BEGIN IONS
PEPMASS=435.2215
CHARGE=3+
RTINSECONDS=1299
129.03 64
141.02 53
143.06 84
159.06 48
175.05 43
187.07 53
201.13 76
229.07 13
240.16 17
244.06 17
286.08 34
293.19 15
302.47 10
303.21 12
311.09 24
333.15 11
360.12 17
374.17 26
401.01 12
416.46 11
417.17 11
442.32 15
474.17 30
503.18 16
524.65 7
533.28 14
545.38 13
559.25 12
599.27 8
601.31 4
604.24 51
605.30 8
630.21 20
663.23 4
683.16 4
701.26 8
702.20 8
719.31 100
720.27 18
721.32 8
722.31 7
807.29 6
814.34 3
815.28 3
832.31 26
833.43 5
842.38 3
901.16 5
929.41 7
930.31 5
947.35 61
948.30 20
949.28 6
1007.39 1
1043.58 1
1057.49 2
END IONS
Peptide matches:
1. ADGIDIDTEAKR (0.99)
Chemical formula: C53H90N16O22; Monoisotopic mass: 1302.6416 Da; Error: +0.9 ppm; Matched intensity: 56%; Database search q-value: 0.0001; Neutral mass: 1302.643 Da
Fragment annotation: y1 +R at 175.05; y2 +K at 303.21; y3 +A at 374.17; y4 +E at 503.18; y5 +T at 604.24; y6 +D at 719.31; y6++ at 360.12; y7 +I at 832.31; y7++ at 417.17; y8 +D at 947.35; y8++ at 474.17; y10++ +GI at 559.25; b2 +AD at 187.07; b3 +G at 244.06; b6++ +IDI at 293.19; b8++ +DT at 401.01; y2-NH3 at 286.08; y6-H2O at 701.26; y7-H2O at 814.34; y8-H2O at 929.41; a2 at 159.06; y5 M+1 at 605.30; y6 M+1 at 720.27; y7 M+1 at 833.43; y8 M+1 at 948.30

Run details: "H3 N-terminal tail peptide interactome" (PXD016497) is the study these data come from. Sample organism: Xenopus laevis. Digestion was done with trypsin. Measured on Orbitrap Fusion (HCD). MS2 resolution: low (0.5 m/z tolerance).